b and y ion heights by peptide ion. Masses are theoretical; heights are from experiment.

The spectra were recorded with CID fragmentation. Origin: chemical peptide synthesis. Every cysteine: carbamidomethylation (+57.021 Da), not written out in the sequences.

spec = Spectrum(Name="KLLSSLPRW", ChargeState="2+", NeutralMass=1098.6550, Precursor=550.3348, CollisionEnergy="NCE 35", ions=[(858.483, 1.000, "y7"), (745.399, 0.693, "y6"), (971.567, 0.494, "y8"), (458.251, 0.442, "y3"), (658.367, 0.251, "y5"), (448.290, 0.244, "b8++"), (442.302, 0.203, "b4"), (571.335, 0.165, "y4"), (355.270, 0.142, "b3"), (642.419, 0.128, "b6"), (205.097, 0.125, "y1"), (529.334, 0.109, "b5"), (242.186, 0.105, "b2"), (895.572, 0.099, "b8"), (739.471, 0.040, "b7"), (486.287, 0.035, "y8++"), (361.198, 0.030, "y2"), (265.171, 0.016, "b5++"), (370.239, 0.011, "b7++"), (373.203, 0.007, "y6++"), (286.171, 0.005, "y4++")])

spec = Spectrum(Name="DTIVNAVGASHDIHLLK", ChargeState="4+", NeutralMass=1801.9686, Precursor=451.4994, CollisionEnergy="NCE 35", ions=[(529.639, 1.000, "y15+++"), (491.944, 0.952, "y14+++"), (545.804, 0.776, "y10++"), (687.878, 0.213, "y13++"), (312.216, 0.209, "y5++"), (595.338, 0.108, "y11++"), (217.082, 0.106, "b2"), (630.857, 0.092, "y12++"), (614.314, 0.089, "b6"), (397.228, 0.073, "y11+++"), (364.205, 0.048, "y10+++"), (429.234, 0.042, "b4"), (330.166, 0.037, "b3"), (438.259, 0.035, "y7++"), (458.921, 0.023, "y13+++"), (563.321, 0.023, "y16+++"), (517.293, 0.021, "y9++"), (737.412, 0.021, "y14++"), (590.783, 0.020, "b12++"), (420.907, 0.020, "y12+++"), (543.277, 0.019, "b5"), (345.198, 0.016, "y9+++"), (481.775, 0.015, "y8++"), (321.519, 0.013, "y8+++"), (552.962, 0.012, "b16+++"), (515.267, 0.012, "b15+++"), (369.729, 0.011, "y6++"), (373.281, 0.011, "y3"), (510.340, 0.010, "y4"), (738.451, 0.009, "y6"), (623.424, 0.006, "y5"), (260.197, 0.006, "y2"), (713.383, 0.005, "b7"), (477.572, 0.005, "b14+++"), (647.325, 0.004, "b13++"), (187.144, 0.004, "y3++"), (147.113, 0.004, "y1"), (533.270, 0.003, "b11++"), (255.674, 0.003, "y4++"), (292.508, 0.003, "y7+++"), (770.404, 0.002, "b8"), (772.397, 0.002, "b15++"), (841.441, 0.001, "b9"), (962.542, 0.001, "y8"), (844.478, 0.001, "y16++"), (928.473, 0.001, "b10"), (208.479, 0.001, "y5+++")])

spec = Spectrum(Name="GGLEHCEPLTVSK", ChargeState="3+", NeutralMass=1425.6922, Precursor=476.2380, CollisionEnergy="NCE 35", ions=[(644.398, 1.000, "y6"), (322.703, 0.941, "y6++"), (392.158, 0.794, "b7++"), (434.261, 0.604, "y4"), (656.832, 0.565, "y11++"), (497.227, 0.521, "b9++"), (600.290, 0.500, "y10++"), (783.309, 0.395, "b7"), (440.685, 0.235, "b8++"), (547.345, 0.227, "y5"), (547.750, 0.227, "b10++"), (535.769, 0.226, "y9++"), (333.213, 0.114, "y3"), (467.239, 0.109, "y8++"), (228.134, 0.081, "b3"), (234.145, 0.054, "y2"), (654.266, 0.046, "b6"), (494.236, 0.040, "b5"), (357.177, 0.040, "b4"), (327.637, 0.033, "b6++"), (640.801, 0.028, "b12++"), (597.285, 0.016, "b11++"), (217.634, 0.015, "y4++"), (685.343, 0.012, "y12++"), (933.471, 0.011, "y8"), (773.440, 0.010, "y7"), (880.362, 0.008, "b8"), (147.113, 0.007, "y1"), (993.446, 0.006, "b9"), (274.176, 0.006, "y5++"), (387.224, 0.006, "y7++"), (247.622, 0.003, "b5++"), (1094.494, 0.002, "b10"), (167.110, 0.001, "y3++")])

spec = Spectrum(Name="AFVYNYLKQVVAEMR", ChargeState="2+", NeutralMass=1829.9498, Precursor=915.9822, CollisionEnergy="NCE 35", ions=[(832.435, 1.000, "y7"), (960.530, 0.957, "y8"), (1073.614, 0.764, "y9"), (757.395, 0.656, "y12++"), (806.929, 0.481, "y13++"), (1236.677, 0.460, "y10"), (704.376, 0.423, "y6"), (605.308, 0.365, "y5"), (1350.720, 0.340, "y11"), (506.239, 0.297, "y4"), (758.351, 0.264, "b6"), (306.159, 0.239, "y2"), (1513.783, 0.177, "y12"), (1127.588, 0.129, "b9"), (1325.725, 0.109, "b11"), (675.864, 0.107, "y11++"), (1226.657, 0.106, "b10"), (1525.805, 0.096, "b13"), (880.464, 0.095, "y14++"), (435.202, 0.091, "y3"), (871.435, 0.089, "b7"), (318.181, 0.070, "b3"), (595.287, 0.052, "b5"), (618.842, 0.048, "y10++"), (1396.762, 0.047, "b12"), (999.530, 0.037, "b8"), (663.366, 0.035, "b11++"), (481.245, 0.033, "b4"), (537.310, 0.029, "y9++"), (480.768, 0.028, "y8++"), (1612.852, 0.026, "y13"), (1656.845, 0.024, "b14"), (564.298, 0.014, "b9++"), (613.832, 0.010, "b10++"), (763.406, 0.009, "b13++"), (500.269, 0.004, "b8++")])

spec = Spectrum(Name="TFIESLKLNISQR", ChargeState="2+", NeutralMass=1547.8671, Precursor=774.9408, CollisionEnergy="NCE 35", ions=[(730.421, 1.000, "y6"), (858.516, 0.721, "y7"), (650.883, 0.535, "y11++"), (617.337, 0.518, "y5"), (1058.632, 0.516, "y9"), (1187.674, 0.288, "y10"), (971.600, 0.287, "y8"), (932.545, 0.241, "b8"), (390.210, 0.201, "y3"), (594.341, 0.188, "y10++"), (529.819, 0.144, "y9++"), (503.294, 0.126, "y4"), (724.417, 0.108, "y12++"), (249.123, 0.107, "b2"), (1159.672, 0.105, "b10"), (1300.758, 0.095, "y11"), (1046.588, 0.070, "b9"), (691.366, 0.069, "b6"), (362.207, 0.056, "b3"), (578.282, 0.054, "b5"), (491.250, 0.046, "b4"), (429.761, 0.037, "y7++"), (303.178, 0.035, "y2"), (486.303, 0.034, "y8++"), (1374.763, 0.033, "b12"), (819.461, 0.031, "b7"), (1246.704, 0.027, "b11"), (580.340, 0.014, "b10++"), (623.856, 0.011, "b11++"), (410.234, 0.009, "b7++")])

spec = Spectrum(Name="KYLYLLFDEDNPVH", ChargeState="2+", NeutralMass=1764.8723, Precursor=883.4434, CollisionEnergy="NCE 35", ions=[(972.406, 1.000, "y8"), (1085.490, 0.818, "y9"), (794.481, 0.585, "b6"), (1610.810, 0.539, "b13"), (825.337, 0.498, "y7"), (1198.574, 0.447, "y10"), (681.322, 0.409, "y11++"), (681.397, 0.409, "b5"), (1300.646, 0.354, "b10"), (1361.637, 0.340, "y11"), (941.549, 0.337, "b7"), (1414.689, 0.304, "b11"), (710.310, 0.294, "y6"), (1056.576, 0.291, "b8"), (466.241, 0.191, "y4"), (1474.721, 0.176, "y12"), (568.313, 0.166, "b4"), (352.198, 0.146, "y3"), (1637.785, 0.119, "y13"), (581.268, 0.094, "y5"), (1185.619, 0.086, "b9"), (405.250, 0.080, "b3"), (819.396, 0.054, "y13++"), (756.374, 0.029, "b12++"), (292.166, 0.025, "b2"), (1511.742, 0.016, "b12"), (805.909, 0.015, "b13++"), (707.848, 0.014, "b11++"), (471.278, 0.009, "b7++"), (737.864, 0.008, "y12++"), (593.313, 0.007, "b9++"), (413.172, 0.005, "y7++"), (486.707, 0.003, "y8++"), (255.145, 0.003, "y2"), (543.249, 0.002, "y9++"), (599.791, 0.002, "y10++")])

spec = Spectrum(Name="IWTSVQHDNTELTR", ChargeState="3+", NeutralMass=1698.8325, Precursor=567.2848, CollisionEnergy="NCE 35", ions=[(700.842, 1.000, "y12++"), (650.318, 0.109, "y11++"), (793.882, 0.107, "y13++"), (300.171, 0.102, "b2"), (518.293, 0.045, "y4"), (606.802, 0.030, "y10++"), (557.268, 0.029, "y9++"), (401.218, 0.020, "b3"), (493.239, 0.015, "y8++"), (389.251, 0.014, "y3"), (733.384, 0.009, "y6"), (619.341, 0.008, "y5"), (848.411, 0.008, "y7"), (541.257, 0.008, "b9++"), (712.844, 0.007, "b12++"), (484.235, 0.007, "b8++"), (591.781, 0.007, "b10++"), (656.302, 0.006, "b11++"), (985.470, 0.005, "y8"), (587.319, 0.004, "b5"), (488.250, 0.003, "b4"), (276.167, 0.003, "y2"), (424.709, 0.003, "y7++"), (310.174, 0.003, "y5++"), (715.377, 0.002, "b6"), (1113.528, 0.002, "y9"), (852.436, 0.001, "b7"), (367.196, 0.001, "y6++"), (259.650, 0.001, "y4++"), (175.119, 0.001, "y1"), (1081.506, 0.001, "b9"), (1299.629, 0.001, "y11"), (1182.554, 0.001, "b10"), (195.129, 0.001, "y3++"), (1212.597, 0.001, "y10")])

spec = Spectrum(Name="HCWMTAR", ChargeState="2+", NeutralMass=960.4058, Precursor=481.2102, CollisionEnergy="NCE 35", ions=[(664.324, 1.000, "y5"), (824.354, 0.803, "y6"), (298.097, 0.493, "b2"), (412.681, 0.193, "y6++"), (347.204, 0.074, "y3"), (175.119, 0.052, "y1"), (787.301, 0.039, "b6"), (246.156, 0.038, "y2"), (615.217, 0.038, "b4"), (716.264, 0.024, "b5"), (478.244, 0.015, "y4"), (394.154, 0.007, "b6++"), (484.176, 0.006, "b3"), (308.112, 0.002, "b4++")])